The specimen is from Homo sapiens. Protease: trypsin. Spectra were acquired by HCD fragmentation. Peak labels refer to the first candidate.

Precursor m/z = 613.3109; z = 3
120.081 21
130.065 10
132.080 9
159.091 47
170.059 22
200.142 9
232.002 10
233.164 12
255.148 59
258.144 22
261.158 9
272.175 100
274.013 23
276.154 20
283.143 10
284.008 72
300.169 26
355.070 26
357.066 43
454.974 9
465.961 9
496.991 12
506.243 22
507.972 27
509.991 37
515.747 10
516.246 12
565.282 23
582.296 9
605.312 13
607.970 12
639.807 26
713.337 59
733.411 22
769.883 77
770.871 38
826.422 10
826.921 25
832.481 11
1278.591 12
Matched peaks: y2 +EK = 276.15 | y4 +TE = 506.24 | y5 +V = 605.31 | y6 +K = 733.41 | y7 +V = 832.48 | y10++ +DSE = 582.30 | y11 +D = 1278.59 | y11++ = 639.81 | y12++ +F = 713.34 | y13++ +L = 769.88 | y14++ +L = 826.42 | b2 +WL = 300.17 | y2-H2O = 258.14 | a2 = 272.18 | int(LF-CO) = 233.16 | int(LF) = 261.16 | immonium F = 120.08 | immonium W = 159.09
Best match: WLLFDDSEVKVTEEK [very strong, 99%]
Matched intensity: 50%; Backbone bonds with an ion: 10 of 14; Species: Homo sapiens; Neutral mass: 1836.911 Da